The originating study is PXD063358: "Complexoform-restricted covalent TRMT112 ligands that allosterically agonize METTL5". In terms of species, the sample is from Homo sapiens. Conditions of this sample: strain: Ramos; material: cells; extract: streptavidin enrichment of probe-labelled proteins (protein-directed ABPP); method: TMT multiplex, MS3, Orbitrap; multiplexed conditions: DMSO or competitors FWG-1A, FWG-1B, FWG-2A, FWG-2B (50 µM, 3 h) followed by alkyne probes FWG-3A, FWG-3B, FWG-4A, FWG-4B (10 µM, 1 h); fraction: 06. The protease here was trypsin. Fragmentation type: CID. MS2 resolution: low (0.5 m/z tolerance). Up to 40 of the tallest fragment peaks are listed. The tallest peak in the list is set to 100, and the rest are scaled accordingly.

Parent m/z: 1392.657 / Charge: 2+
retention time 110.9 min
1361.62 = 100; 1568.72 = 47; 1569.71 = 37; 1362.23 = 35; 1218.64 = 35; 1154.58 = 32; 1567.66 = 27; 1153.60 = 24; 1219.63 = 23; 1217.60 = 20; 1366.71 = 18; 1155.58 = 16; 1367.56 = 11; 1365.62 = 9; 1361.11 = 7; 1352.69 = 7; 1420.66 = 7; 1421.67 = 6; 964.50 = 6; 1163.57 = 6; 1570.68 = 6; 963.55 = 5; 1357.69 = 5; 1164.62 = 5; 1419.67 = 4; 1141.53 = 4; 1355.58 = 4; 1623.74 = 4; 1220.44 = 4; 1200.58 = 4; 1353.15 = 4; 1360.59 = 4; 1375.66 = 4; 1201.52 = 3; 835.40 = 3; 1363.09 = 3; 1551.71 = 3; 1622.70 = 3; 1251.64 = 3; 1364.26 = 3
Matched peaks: 1217.60 = y(9), 1419.67 = y(11) +SD, 963.55 = b(6), 1163.57 = b(8) +SL, 1365.62 = b(10) +SD, 1567.66 = b(12) +SD, 1200.58 = y(9)-NH3, 1164.62 = b(8) 13C, 1201.52 = y(9)-NH3 13C
Assignment: [TMTpro]-GWTGQESLSDSDPEM[Oxidation]WELLQR
Match probability: 60%
Observed mass: 2783.299 Da